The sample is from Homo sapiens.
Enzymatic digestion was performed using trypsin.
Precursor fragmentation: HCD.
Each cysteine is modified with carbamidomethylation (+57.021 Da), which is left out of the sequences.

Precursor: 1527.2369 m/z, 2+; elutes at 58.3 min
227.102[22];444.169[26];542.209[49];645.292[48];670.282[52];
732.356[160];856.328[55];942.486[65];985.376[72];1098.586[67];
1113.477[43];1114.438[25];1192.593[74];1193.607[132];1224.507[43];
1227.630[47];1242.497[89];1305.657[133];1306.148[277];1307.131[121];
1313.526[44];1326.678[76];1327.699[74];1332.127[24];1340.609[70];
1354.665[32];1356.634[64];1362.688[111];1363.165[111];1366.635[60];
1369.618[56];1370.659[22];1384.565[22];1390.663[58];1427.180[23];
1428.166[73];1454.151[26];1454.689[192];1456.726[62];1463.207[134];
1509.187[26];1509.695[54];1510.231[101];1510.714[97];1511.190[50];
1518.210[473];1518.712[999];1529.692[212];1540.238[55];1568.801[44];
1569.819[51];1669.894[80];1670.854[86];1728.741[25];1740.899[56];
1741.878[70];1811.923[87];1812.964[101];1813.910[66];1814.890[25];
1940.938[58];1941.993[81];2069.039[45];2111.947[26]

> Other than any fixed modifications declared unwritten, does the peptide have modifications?
Negative.

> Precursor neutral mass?
Using (m/z − 1.00728) × 2, the mass is 3052.459 Da.

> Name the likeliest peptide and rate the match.
EAENPEGEEKEAATLEVERPLPMEVEK
Est. probability: 0.99
Also possible: none

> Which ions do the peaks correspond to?
y6+: 732.356
y8+: 942.486
y9+: 1098.586
y10+: 1227.630
y11+: 1326.678
y13+: 1568.801
y14+: 1669.894
y15+: 1740.899
y16+: 1811.923
y18+: 2069.039
y21++: 1192.593
y23++: 1305.657
y24++: 1362.688
y25++: 1427.180
b4+: 444.169
b8+: 856.328
b9+: 985.376
b10+: 1113.477
b11+: 1242.497
b12+: 1313.526
b13+: 1384.565
b19+: 2111.947
b26++: 1454.151
b11-H2O+: 1224.507
parent-H2O++: 1518.210
parent-NH3++: 1518.712
internal-PE: 227.102
y23++ M+1: 1306.148

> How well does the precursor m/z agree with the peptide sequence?
Calculated m/z 1527.2346 implies an error of +1.5 ppm.

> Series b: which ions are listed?
b4, b8, b9, b10, b11, b12, b13, b19 and b26.

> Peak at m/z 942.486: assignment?
Identity of m/z 942.486: y8+ - the last 8 residues (PLPMEVEK), charge 1+.